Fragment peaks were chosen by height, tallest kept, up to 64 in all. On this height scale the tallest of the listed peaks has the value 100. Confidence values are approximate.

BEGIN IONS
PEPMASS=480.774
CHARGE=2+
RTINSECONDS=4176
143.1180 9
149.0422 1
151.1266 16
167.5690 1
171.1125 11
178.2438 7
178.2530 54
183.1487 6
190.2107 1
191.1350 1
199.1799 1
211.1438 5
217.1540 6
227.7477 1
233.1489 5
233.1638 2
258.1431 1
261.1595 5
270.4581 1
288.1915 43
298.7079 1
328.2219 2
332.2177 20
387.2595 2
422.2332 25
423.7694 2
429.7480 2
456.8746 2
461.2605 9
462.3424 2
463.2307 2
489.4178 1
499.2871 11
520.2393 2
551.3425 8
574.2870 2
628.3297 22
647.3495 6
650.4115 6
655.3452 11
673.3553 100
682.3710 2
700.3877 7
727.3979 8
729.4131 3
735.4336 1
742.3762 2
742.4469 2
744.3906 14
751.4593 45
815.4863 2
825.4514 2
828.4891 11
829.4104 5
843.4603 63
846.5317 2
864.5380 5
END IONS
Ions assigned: b(6) 673.3553; b(8) 843.4603; y(3) 288.1915; b(7) 744.3906; internal-VA 171.1125; b(6)-H2O 655.3452; internal-VA-CO 143.1180; y(7) 700.3877; y(2) 217.1540; internal-LP-CO 183.1487; b(2) 261.1595; internal-LP 211.1438; y(4) 387.2595; b(5) 574.2870; a(2) 233.1638; b(8)-H2O 825.4514; y(7)-H2O 682.3710; internal-SVA 258.1431
Best candidate: FLPESVAVV, 0.99
Modifications: none; Molecular formula: C46H73N9O13; Bond coverage: 5 of 8; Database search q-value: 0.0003; From protein: Sodium/hydrogen exchanger 8 (SLC9A8, Q9Y2E8); Protein positions: 86-94; Organism: Homo sapiens; Residues the ladder does not order: F1-L2, P3-S5

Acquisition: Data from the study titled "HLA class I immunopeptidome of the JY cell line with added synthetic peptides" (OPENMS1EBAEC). Species: Homo sapiens. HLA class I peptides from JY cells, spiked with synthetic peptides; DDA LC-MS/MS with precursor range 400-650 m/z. Recorded for this sample: strain: JY cell line. Enzyme: none (no digestion step). Acquired with CID fragmentation.